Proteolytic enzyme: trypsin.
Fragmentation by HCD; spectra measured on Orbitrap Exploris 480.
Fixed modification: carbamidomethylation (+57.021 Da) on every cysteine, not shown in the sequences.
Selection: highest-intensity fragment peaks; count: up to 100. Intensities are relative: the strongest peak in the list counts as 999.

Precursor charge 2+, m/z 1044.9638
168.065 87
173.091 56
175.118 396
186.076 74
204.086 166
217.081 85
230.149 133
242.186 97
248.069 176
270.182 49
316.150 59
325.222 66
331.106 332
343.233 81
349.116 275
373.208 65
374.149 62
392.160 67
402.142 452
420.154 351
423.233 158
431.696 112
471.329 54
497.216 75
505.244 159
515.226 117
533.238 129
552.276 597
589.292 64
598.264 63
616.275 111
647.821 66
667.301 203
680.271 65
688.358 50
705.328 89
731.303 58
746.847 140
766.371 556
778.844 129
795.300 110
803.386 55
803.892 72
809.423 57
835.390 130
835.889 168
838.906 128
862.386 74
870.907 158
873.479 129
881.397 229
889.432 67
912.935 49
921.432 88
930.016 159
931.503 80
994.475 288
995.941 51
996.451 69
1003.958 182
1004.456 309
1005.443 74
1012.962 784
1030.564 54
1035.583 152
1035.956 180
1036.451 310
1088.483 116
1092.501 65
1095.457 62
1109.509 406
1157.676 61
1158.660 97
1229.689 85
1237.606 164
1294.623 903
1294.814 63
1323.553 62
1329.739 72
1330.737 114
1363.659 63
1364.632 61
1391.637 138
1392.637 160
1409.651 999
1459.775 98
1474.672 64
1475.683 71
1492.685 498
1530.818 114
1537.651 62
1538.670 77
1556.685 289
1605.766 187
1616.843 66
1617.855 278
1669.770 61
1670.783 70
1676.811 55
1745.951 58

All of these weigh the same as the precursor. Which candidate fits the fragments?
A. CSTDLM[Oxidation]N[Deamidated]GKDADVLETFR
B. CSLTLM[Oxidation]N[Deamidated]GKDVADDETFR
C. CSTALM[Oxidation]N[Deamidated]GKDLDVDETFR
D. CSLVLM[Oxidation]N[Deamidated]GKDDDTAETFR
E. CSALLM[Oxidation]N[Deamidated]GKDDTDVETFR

C fits best.

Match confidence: 99%
Marked peaks:
173.09  int(TA)
175.12  y(1)
248.07  b(2)
331.11  b(3)-H2O
349.12  b(3)
373.21  int(STAL)
392.16  a(4)
402.14  b(4)-H2O
420.15  b(4)
423.23  y(3)
505.24  a(5)
515.23  b(5)-H2O
533.24  b(5)
552.28  y(4)
616.28  b(6)-CH4SO
647.82  y(11)^2
667.30  y(5)
680.27  b(6)
705.33  y(12)^2
731.30  b(7)-CH4SO
746.85  y(13)-CH4SO^2
766.37  y(6)
778.84  y(13)^2
795.30  b(7)
803.39  y(14)-CH4SO^2
803.89  y(14)-CH4SO^2+i
835.39  y(14)^2
835.89  y(14)^2+i
838.91  y(15)-CH4SO^2
862.39  y(15)-NH3^2
870.91  y(15)^2
881.40  y(7)
889.43  y(16)-CH4SO^2
921.43  y(16)^2
994.48  y(8)
1012.96  precursor-CH4SO^2
1035.96  precursor-H2O^2
1036.45  precursor-NH3^2
1109.51  y(9)
1237.61  y(10)
1294.62  y(11)
1323.55  b(12)
1391.64  y(12)-H2O
1392.64  y(12)-H2O+i
1409.65  y(12)
1492.69  y(13)-CH4SO
1537.65  b(14)
1538.67  y(13)-H2O
1556.69  y(13)
1605.77  y(14)-CH4SO
1669.77  y(14)
1670.78  y(14)+i
1676.81  y(15)-CH4SO